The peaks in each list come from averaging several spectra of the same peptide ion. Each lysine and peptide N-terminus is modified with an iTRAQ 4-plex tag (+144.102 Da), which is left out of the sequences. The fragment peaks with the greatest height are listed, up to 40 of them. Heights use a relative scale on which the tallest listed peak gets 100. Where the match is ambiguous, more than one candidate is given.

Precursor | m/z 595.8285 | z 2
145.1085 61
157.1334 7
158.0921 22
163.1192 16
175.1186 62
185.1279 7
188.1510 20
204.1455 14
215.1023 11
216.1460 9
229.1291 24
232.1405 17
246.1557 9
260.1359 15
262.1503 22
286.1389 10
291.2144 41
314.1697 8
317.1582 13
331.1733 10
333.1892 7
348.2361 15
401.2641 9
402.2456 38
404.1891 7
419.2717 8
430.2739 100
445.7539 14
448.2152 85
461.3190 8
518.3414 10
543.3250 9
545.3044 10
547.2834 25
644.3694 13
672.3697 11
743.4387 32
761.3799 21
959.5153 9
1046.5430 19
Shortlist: {"STDVVDAIAR": "confident"}
Modifications: only the fixed ones; Molecular formula: C47[13C]3H87N14[15N]O18; Intensity explained: 65%; Bonds covered: 8 of 9; From protein: NADH dehydrogenase [ubiquinone] flavoprotein 1, mitochondrial (At5g08530, Q9FNN5); Location: 383-392; Protein's organism: Arabidopsis thaliana; Order not shown by the fragments: A7-I8
Annotation: 145.1085 is tag ion | 157.1334 is int(AI-CO) | 158.0921 is y1-NH3 | 175.1186 is y1 | 185.1279 is int(AI) | 204.1455 is a1 | 215.1023 is int(DV) | 229.1291 is y2-NH3 | 232.1405 is b1 | 246.1557 is y2 | 286.1389 is int(VDA) | 314.1697 is int(DVV) | 333.1892 is b2 | 430.2739 is y4 | 448.2152 is b3 | 545.3044 is y5 | 547.2834 is b4 | 644.3694 is y6 | 743.4387 is y7 | 761.3799 is b6 | 959.5153 is y9

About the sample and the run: The material is from Arabidopsis thaliana. Fragment ions were generated by HCD.